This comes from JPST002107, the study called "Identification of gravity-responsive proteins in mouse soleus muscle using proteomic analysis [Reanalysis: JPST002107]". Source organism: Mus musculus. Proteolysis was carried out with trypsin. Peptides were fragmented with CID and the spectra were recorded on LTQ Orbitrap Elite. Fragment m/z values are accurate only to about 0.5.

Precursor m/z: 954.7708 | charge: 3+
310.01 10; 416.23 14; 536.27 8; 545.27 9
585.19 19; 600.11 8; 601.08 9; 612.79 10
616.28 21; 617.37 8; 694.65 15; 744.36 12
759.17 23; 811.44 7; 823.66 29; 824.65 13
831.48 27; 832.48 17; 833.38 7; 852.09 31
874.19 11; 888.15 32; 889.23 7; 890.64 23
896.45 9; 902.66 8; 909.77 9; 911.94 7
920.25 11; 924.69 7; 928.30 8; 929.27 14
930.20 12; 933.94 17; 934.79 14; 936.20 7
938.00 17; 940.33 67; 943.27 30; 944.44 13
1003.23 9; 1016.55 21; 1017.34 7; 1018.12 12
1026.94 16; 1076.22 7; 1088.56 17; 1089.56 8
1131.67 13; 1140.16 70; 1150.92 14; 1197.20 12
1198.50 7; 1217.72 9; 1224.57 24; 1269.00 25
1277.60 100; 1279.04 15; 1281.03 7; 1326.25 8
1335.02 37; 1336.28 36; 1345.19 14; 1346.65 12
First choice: [Carbamidomethyl]-HDC[Carbamidomethyl]DLLREQYEEEQESKAELQR
Confidence: 60%
Close rivals: H[Carbamidomethyl]DC[Carbamidomethyl]DLLREQYEEEQESKAELQR (25%)
Positional isomers that this scan does not fully resolve.
Protein: Myosin-2 (Myh2, G3UW82)
Position in protein: 1345-1366
Protein's organism: Mus musculus
Measured neutral mass: 2861.291 Da
Fragment annotation (best match): 310.01 [b2], 416.23 [y3], 545.27 [y4], 585.19 [b4], 612.79 [b9++], 616.28 [y5], 617.37 [y5 isotope], 744.36 [y6], 759.17 [b11++], 811.44 [b6], 823.66 [b12++], 831.48 [y7], 832.48 [y7 isotope], 852.09 [y20+++], 888.15 [b13++], 1016.55 [b15++], 1026.94 [y16++], 1088.56 [y9], 1089.56 [y9 isotope], 1197.20 [y19++], 1217.72 [y10], 1224.57 [b9], 1281.03 [b20++], 1335.02 [y21++], 1346.65 [y11]